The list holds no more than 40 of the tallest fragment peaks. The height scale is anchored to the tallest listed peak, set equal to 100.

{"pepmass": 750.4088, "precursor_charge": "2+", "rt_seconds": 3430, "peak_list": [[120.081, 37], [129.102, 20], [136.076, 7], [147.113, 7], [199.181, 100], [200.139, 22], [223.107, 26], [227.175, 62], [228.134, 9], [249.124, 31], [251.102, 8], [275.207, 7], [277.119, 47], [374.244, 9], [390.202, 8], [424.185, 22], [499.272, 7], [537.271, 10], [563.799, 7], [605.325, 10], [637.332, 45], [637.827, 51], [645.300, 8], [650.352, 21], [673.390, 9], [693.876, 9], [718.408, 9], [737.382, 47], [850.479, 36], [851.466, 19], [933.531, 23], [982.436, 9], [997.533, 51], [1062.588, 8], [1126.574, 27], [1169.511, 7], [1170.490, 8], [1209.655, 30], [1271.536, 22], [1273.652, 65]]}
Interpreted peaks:
- 147.113: y1 +K
- 275.207: y2 +K
- 737.382: y6
- 997.533: y8 +FL
- 499.272: y8++
- 1126.574: y9 +E
- 563.799: y9++
- 1273.652: y10 +F
- 637.332: y10++
- 693.876: y11++ +I
- 227.175: b2 +LI
- 374.244: b3 +F
- 650.352: b5 +EF
- 850.479: b7 +LS
- 129.102: y1-H2O
- 673.390: y6-CH4SO
- 1062.588: y9-CH4SO
- 1209.655: y10-CH4SO
- 605.325: y10-CH4SO++
- 199.181: a2
- 249.124: int. FE-CO
- 277.119: int. FE
- 390.202: int. IFE
- 424.185: int. FEF
- 537.271: int. IFEF
- 120.081: immonium F
- 637.827: y10++ isotope
Candidate: LIFEFLSM(+15.99)DLKK [99%]
Modifications: oxidation on M8
Molecular formula: C71H114N14O19S
Mass error: -5.0 ppm
Explained intensity: 82%
Backbone bonds with an ion: 9 of 11
Protein: Cyclin-dependent kinase 1 (CDK1, P06493)
Residues: 78-89
Stretches of unproven order: M8-L10

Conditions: Organism of origin: Homo sapiens. Fragmentation technique: HCD.